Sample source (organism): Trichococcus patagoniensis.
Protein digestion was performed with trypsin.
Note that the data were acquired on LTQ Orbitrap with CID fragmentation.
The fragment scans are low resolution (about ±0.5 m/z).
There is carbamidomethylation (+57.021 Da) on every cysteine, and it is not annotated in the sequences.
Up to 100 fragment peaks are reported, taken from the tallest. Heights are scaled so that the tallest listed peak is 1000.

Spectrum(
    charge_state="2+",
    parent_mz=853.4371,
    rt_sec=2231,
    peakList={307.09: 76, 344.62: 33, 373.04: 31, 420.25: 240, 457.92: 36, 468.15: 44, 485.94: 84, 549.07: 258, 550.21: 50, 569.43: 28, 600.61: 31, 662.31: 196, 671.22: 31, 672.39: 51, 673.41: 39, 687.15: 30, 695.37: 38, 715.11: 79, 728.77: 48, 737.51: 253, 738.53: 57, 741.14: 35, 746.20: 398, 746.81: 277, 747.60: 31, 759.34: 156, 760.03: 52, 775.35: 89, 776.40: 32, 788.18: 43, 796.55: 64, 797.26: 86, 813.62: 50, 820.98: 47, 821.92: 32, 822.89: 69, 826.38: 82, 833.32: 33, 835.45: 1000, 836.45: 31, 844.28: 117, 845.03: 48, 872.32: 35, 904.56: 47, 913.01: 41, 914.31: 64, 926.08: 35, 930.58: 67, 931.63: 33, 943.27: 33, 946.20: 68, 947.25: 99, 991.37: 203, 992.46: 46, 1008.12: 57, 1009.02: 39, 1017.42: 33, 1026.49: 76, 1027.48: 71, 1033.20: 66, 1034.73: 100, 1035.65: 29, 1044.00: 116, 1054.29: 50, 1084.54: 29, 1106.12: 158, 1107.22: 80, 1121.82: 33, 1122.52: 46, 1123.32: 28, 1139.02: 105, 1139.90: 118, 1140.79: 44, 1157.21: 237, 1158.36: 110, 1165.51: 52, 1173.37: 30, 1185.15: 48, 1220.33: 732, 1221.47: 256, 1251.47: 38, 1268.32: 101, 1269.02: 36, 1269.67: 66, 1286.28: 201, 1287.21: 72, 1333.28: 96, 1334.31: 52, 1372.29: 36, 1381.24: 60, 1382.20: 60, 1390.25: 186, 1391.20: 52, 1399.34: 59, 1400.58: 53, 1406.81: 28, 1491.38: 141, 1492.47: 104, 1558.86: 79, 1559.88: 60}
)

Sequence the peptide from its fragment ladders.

Since the precursor at m/z 853.4371 has charge 2+, its neutral mass is 1704.860 Da.

With water plus a proton (19.018) as the starting point, the y ladder from the C-terminus reads:
y(n) 420.25: +401.23 = an unresolved gap
y(n) 549.07: +128.82 = E
y(n) 662.31: +113.24 = L/I
y(n) 775.35: +113.04 = L/I
y(n) 991.37: +216.02 = possibly D + T, or E + S (order not shown)
y(n) 1106.12: +114.75 = D
y(n) 1220.33: +114.21 = N
y(n) 1333.28: +112.95 = L/I
y(n) 1390.25: +56.97 = G
y(n) 1491.38: +101.13 = T
Going from the last y ion to the whole peptide (MH+): 214.49 = possibly D + V, or L/I + T (order not shown)

Take a proton (1.007) as the start and read the b series from the N-terminus:
b(n) 373.04: +372.03 = tentatively W + W
b(n) 485.94: +112.90 = L/I
b(n) 715.11: +229.17 = possibly D + N, or K/Q + T (order not shown)
b(n) 1157.21: +442.10 = an unresolved gap
b(n) 1286.28: +129.07 = E
b(n) 1399.34: +113.06 = L/I
Subtracting water and the last b ion from MH+: 288.52 = possibly C(+57.02) + K/Q (order not shown)

Result: [214.49]TGLND[216.02]LLEL[288.52], incomplete where a mass is shown. L = Leu or Ile.

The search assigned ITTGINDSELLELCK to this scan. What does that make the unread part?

IT weighs 214.132, for the gap of 214.49.
SE weighs 216.075, for the gap of 216.02.
C[+57.0215]K weighs 288.126, for the gap of 288.52.
Total: 1704.860 Da calculated, 1704.860 Da from the precursor.

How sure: confident, 99%
Peaks accounted for: y3 (420.25), y4 (549.07), y5 (662.31), y6 (775.35), y8 (991.37), y9 (1106.12), y10 (1220.33), y11 (1333.28), y12 (1390.25), y13 (1491.38), y13^2 (746.20), b4 (373.04), b5 (485.94), b7 (715.11), b11 (1157.21), b12 (1286.28), b13 (1399.34), b5-18 (468.15), b12-18 (1268.32), parent-18^2 (844.28), y4 13C (550.21), y6 13C (776.40), y8 13C (992.46), y9 13C (1107.22), b11 13C (1158.36), y10 13C (1221.47), b12 13C (1287.21), y11 13C (1334.31), y12 13C (1391.20), y13 13C (1492.47)